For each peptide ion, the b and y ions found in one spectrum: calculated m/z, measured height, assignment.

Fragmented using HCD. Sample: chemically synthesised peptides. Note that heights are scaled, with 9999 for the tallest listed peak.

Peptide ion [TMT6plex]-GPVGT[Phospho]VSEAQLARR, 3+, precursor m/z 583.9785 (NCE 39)
175.119 9999 [y1]
258.174 600 [y4++]
287.192 3899 [b1]
322.204 800 [y5++]
331.220 400 [y2]
357.722 9701 [y6++]
384.244 700 [b2]
402.257 1200 [y3]
422.243 1000 [y7++]
465.759 2400 [y8++]
483.313 6098 [b3]
515.294 3200 [y9++]
540.334 5600 [b4]
643.400 900 [y5]
714.437 1300 [y6]
843.480 400 [y7]
930.512 1300 [y8]

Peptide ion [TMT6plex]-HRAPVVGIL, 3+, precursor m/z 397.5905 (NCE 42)
132.102 9999 [y1]
245.186 200 [y2]
262.169 3899 [b2++]
297.687 2199 [b3++]
346.214 5000 [b4++]
367.229 2199 [b1]
395.748 8197 [b5++]
445.282 3300 [b6++]
473.793 2400 [b7++]
523.330 1400 [b2]
594.367 800 [b3]
691.420 500 [b4]
790.489 2300 [b5]
889.557 600 [b6]
946.578 1300 [b7]

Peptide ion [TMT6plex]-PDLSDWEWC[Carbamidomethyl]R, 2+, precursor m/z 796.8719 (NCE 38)
175.119 5400 [y1]
327.223 100 [b1]
335.150 1400 [y2]
442.250 9999 [b2]
521.229 4499 [y3]
555.334 1400 [b3]
642.366 1000 [b4]
650.271 600 [y4]
757.393 7997 [b5]
836.351 8700 [y5]
943.472 1500 [b6]
951.378 400 [y6]
1038.410 800 [y7]
1072.515 3000 [b7]
1151.494 3000 [y8]
1258.594 300 [b8]
1266.521 500 [y9]

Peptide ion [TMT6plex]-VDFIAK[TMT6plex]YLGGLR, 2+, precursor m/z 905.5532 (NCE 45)
175.119 2900 [y1]
288.203 300 [y2]
329.239 2099 [b1]
345.224 400 [y3]
402.246 1000 [y4]
444.266 9999 [b2]
515.330 800 [y5]
566.860 500 [b6++]
591.334 4099 [b3]
610.390 100 [y9++]
648.392 400 [b7++]
678.393 900 [y6]
683.924 100 [y10++]
704.418 2400 [b4]
704.934 200 [b8++]
733.445 400 [b9++]
761.955 100 [b10++]
775.455 1999 [b5]
818.497 200 [b11++]
1035.651 500 [y7]
1106.688 900 [y8]
1132.713 300 [b6]
1219.772 500 [y9]
1366.841 1800 [y10]
1481.868 600 [y11]

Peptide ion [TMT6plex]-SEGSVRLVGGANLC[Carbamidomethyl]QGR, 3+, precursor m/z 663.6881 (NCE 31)
175.119 3999 [y1]
232.140 800 [y2]
317.202 1000 [b1]
360.199 1000 [y3]
423.238 8100 [b6++]
446.245 2800 [b2]
466.722 400 [y9++]
479.780 1600 [b7++]
503.266 500 [b3]
520.230 1500 [y4]
529.314 1999 [b8++]
557.825 800 [b9++]
586.335 900 [b10++]
590.298 3000 [b4]
621.854 2099 [b11++]
650.849 400 [y12++]
678.875 8100 [b12++]
689.367 1700 [b5]
735.417 6699 [b13++]
747.357 1999 [y6]
772.410 7900 [y15++]
815.433 5497 [b14++]
818.394 1100 [y7]
836.931 2300 [y16++]
875.415 2400 [y8]
879.462 3300 [b15++]
907.973 4799 [b16++]
932.437 9999 [y9]
1031.505 4699 [y10]
1144.589 3798 [y11]

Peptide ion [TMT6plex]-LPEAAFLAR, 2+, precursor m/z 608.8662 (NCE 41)
175.119 7499 [y1]
246.156 1000 [y2]
343.254 7402 [b1]
359.240 700 [y3]
437.743 200 [y8++]
440.307 200 [b2]
506.309 700 [y4]
569.350 1800 [b3]
577.346 800 [y5]
640.387 3100 [b4]
648.383 4099 [y6]
711.424 5400 [b5]
777.425 1100 [y7]
858.492 2600 [b6]
874.478 9999 [y8]
971.576 400 [b7]

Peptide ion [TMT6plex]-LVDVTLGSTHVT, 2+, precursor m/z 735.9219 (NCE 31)
110.071 8100 [immonium H]
219.134 200 [y2]
343.254 800 [b1]
356.193 1600 [y3]
442.323 700 [b2]
457.241 400 [y4]
544.273 200 [y5]
557.350 2300 [b3]
601.294 500 [y6]
626.859 9999 [b10++]
656.418 1600 [b4]
676.393 5600 [b11++]
714.378 300 [y7]
757.466 3100 [b5]
815.426 200 [y8]
870.550 1800 [b6]
914.494 400 [y9]
927.571 1800 [b7]
1014.603 2300 [b8]
1029.521 200 [y10]
1115.651 4499 [b9]
1128.589 200 [y11]
1252.710 100 [b10]

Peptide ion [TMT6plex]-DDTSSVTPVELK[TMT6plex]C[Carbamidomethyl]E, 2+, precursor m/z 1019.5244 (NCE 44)
308.091 600 [y2]
345.197 5200 [b1]
460.224 9999 [b2]
561.272 2600 [b3]
648.304 3100 [b4]
665.349 1600 [y3]
735.336 5097 [b5]
778.433 1000 [y4]
834.404 1400 [b6]
847.429 100 [y13++]
907.476 800 [y5]
935.452 1000 [b7]
1006.544 100 [y6]
1103.597 600 [y7]
1131.573 200 [b9]
1204.645 100 [y8]
1260.616 100 [b10]

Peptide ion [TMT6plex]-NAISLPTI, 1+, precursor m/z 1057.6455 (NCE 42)
233.150 400 [y2]
330.202 300 [y3]
344.213 7699 [b1]
415.250 9999 [b2]
528.334 5000 [b3]
615.366 3401 [b4]
728.450 100 [b5]

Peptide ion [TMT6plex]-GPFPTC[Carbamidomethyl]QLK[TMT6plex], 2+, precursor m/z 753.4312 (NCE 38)
287.192 8300 [b1]
376.276 9701 [y1]
384.244 1600 [b2]
389.228 200 [y4++]
488.278 1700 [y6++]
489.360 4299 [y2]
531.313 9999 [b3]
561.813 500 [y7++]
610.339 400 [y8++]
617.418 2600 [y3]
628.366 300 [b4]
729.413 1500 [b5]
777.449 3401 [y4]
878.497 1800 [y5]
889.444 1500 [b6]
975.549 9999 [y6]
1017.503 2500 [b7]
1122.618 1000 [y7]
1130.587 1300 [b8]
1219.671 1800 [y8]

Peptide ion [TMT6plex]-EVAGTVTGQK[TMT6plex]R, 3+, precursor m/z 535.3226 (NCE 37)
175.119 4299 [y1]
266.692 400 [y2++]
359.213 4599 [b1]
409.756 700 [y5++]
458.281 2700 [b2]
459.290 1000 [y6++]
529.318 6201 [b3]
538.325 2300 [y8++]
573.843 4399 [y9++]
586.340 4199 [b4]
623.377 7900 [y10++]
687.387 9999 [b5]
715.424 5600 [b10++]
717.457 1200 [y4]
786.456 3100 [b6]
818.505 2199 [y5]
887.504 800 [b7]
917.573 800 [y6]
944.525 700 [b8]
1018.621 600 [y7]
1072.584 600 [b9]
1075.642 1800 [y8]
1146.679 1800 [y9]

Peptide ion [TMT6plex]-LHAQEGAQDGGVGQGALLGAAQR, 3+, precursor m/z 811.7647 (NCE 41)
175.119 3501 [y1]
240.660 2300 [b2++]
276.179 700 [b3++]
303.178 800 [y2]
340.208 4799 [b4++]
343.254 4399 [b1]
374.215 1300 [y3]
404.729 3000 [b5++]
433.240 9999 [b6++]
445.252 800 [y4]
468.759 3701 [b7++]
480.313 8500 [b2]
502.273 6401 [y5]
532.788 1400 [b8++]
551.350 6801 [b3]
590.301 1999 [b9++]
615.357 4099 [y6]
618.812 1899 [b10++]
647.323 1999 [b11++]
679.409 3798 [b4]
696.857 200 [b12++]
725.368 200 [b13++]
728.441 2900 [y7]
799.478 1800 [y8]
808.451 2300 [b5]
856.500 5200 [y9]
865.473 2500 [b6]
936.510 2800 [b7]
984.559 800 [y10]
1041.580 5400 [y11]
1064.569 600 [b8]
1140.648 700 [y12]
1179.596 600 [b9]
1197.670 400 [y13]
1236.617 200 [b10]
1254.691 1000 [y14]
1293.639 500 [b11]
1369.718 400 [y15]

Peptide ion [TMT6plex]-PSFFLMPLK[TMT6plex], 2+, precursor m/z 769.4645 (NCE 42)
327.223 200 [b1]
376.276 5400 [y1]
414.255 3100 [b2]
489.360 800 [y2]
561.323 4099 [b3]
586.413 9999 [y3]
708.392 7499 [b4]
717.453 3000 [y4]
821.476 6000 [b5]
830.537 800 [y5]
952.516 2700 [b6]
977.606 700 [y6]
1049.569 100 [b7]
1124.674 200 [y7]
1162.653 200 [b8]
1211.706 100 [y8]